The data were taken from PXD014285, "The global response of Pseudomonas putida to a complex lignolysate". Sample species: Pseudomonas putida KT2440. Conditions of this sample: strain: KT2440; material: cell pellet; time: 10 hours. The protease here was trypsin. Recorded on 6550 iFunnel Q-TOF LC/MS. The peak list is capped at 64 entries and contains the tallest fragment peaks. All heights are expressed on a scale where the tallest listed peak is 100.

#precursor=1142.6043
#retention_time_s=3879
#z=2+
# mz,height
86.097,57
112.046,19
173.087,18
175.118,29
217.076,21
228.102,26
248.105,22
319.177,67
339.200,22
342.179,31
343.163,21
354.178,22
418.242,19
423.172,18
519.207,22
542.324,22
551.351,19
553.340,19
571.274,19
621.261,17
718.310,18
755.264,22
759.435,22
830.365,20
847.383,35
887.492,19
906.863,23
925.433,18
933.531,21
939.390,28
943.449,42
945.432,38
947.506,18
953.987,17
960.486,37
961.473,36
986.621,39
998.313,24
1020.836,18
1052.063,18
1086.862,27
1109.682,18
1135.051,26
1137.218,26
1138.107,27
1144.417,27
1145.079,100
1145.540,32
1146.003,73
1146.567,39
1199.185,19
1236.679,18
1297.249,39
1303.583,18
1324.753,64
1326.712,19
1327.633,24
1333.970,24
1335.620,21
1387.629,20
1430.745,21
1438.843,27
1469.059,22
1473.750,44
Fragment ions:
175.12	y1
319.18	y3
418.24	y4
887.49	y9
1324.75	y13
847.38	b7
960.49	b8
1052.06	y20-H2O++
830.37	b7-NH3
943.45	b8-NH3
339.20	internal LPQ
342.18	internal NNL
343.16	internal EVN
86.10	immonium L/I
Assignment: YEVNNNLLPQLVEAGLVVSGR [85%]
Mods: none | Formula: C101H166N28O32 | Calculated monoisotopic mass: 2283.2223 Da | Mass error: -12.4 ppm | Intensity explained: 27% | Bond coverage: 6 of 20 | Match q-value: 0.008 | Source protein: CTP synthase (pyrG, Q88MG1) | Protein positions: 470-490 | Taxon: Pseudomonas putida | Stretches of unproven order: Y1-L7, P9-V12, E13-V17, S19-G20